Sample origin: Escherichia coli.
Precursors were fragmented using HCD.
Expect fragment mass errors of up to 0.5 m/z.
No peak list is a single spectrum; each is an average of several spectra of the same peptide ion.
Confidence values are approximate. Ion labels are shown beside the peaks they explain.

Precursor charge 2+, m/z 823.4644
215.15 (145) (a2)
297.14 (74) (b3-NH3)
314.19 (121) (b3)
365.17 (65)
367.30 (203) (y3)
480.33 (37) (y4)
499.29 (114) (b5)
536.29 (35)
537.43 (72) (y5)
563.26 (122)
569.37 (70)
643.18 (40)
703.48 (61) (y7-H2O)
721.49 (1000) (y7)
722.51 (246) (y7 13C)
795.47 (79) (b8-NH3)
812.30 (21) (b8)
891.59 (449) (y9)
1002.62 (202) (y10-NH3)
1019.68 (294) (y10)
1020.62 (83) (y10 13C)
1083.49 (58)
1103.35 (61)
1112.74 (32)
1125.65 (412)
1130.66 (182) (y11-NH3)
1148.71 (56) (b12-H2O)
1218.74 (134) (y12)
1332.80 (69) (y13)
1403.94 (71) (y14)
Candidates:
#1 EIANAQQGLPSGITL[Label:13C(6)]K, 0.99
PTMs: a heavy SILAC label on L15
Elemental formula: C65[13C]6H122N20O24
Calculated monoisotopic mass: 1644.9142 Da
Intensity explained: 81%
Bonds covered: 11 of 15
Protein match: Polyphosphate kinase (ppk, P0A7B1)
Location: 521-536
Organism: Escherichia coli